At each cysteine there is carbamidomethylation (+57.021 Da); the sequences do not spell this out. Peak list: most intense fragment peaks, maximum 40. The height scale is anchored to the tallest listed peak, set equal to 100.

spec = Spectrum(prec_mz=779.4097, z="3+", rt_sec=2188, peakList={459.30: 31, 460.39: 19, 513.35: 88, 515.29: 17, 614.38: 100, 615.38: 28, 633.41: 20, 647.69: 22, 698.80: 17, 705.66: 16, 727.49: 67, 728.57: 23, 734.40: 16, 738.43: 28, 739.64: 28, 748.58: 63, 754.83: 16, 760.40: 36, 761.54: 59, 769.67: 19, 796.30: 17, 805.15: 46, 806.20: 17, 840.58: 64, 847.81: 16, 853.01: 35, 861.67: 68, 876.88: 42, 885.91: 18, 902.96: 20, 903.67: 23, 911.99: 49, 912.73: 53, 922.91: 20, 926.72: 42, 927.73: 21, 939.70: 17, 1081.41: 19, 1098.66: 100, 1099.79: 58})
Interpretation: AEGKQADQGPVEGEVILTPIQR via the M+1 peak
Confidence: 50%
Other possibilities: AEGKQADQ[+0.9840]GPVEGEVILTPIQR (20%); AEGKQ[+0.9840]ADQGPVEGEVILTPIQR (10%)
Measured neutral mass: 2335.207 Da (M+1 peak)
Interpreted peaks under the best match: {"y4": 513.35, "y5": 614.38, "y5 iso1": 615.38, "b14++": 698.80, "y6": 727.49, "y6 iso1": 728.57, "b15-H2O++": 739.64, "b15++": 748.58, "y14++": 754.83, "b16++": 805.15, "y7": 840.58, "b17++": 861.67, "b18++ or y17++": 911.99, "y8": 939.70, "b21++ or b11": 1081.41}

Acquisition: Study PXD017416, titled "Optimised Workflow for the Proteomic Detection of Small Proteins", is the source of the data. The sample derives from Bacillus subtilis subsp. subtilis str. 168. Sample conditions: strain: 168 trp+; material: cells (intracellular proteins); extract: Arg-C digest; method: LTQ Orbitrap Elite, CID. Note that fragmentation was by CID. Fragment masses are of low resolution, good to about 0.5 m/z.